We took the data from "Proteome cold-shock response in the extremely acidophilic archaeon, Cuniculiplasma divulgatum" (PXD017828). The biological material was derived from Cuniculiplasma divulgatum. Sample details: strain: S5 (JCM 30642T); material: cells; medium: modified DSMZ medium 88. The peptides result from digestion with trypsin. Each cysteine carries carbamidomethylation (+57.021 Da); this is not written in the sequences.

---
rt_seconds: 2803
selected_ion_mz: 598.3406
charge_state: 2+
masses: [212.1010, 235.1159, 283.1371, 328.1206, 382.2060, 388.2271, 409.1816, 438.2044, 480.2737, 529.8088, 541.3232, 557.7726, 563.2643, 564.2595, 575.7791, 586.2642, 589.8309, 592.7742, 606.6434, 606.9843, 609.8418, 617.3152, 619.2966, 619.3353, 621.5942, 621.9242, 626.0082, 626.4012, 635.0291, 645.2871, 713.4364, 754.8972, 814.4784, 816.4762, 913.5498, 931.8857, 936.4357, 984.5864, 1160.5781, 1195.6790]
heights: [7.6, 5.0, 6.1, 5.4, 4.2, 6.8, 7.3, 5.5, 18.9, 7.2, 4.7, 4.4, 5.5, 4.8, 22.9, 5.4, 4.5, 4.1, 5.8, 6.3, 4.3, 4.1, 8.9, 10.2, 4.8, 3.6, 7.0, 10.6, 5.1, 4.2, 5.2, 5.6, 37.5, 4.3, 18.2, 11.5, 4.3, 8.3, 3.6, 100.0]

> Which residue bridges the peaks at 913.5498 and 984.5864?
Gap of 71.0366 observed, consistent with residue mass 71.0371 for alanine (A).

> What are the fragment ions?
  626.4012 y6
  713.4364 y7
  814.4784 y8
  913.5498 y9
  984.5864 y10
  541.3232 y11^2+
  212.1010 b2
  283.1371 b3
  382.2060 b4
  589.8309 precursor-NH3^2+
  1195.6790 precursor

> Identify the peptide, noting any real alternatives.
NPAVTSPIIGAR
Confidence in the match: confident, 99%

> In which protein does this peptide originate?
Aldo/keto reductase family oxidoreductase (CPM_1665, A0A1N5W775), residues 275 to 286.

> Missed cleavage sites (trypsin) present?
No, none.

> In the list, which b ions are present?
b2, b3 and b4.

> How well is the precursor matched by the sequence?
The calculated m/z is 598.3433, so the error is -4.5 ppm.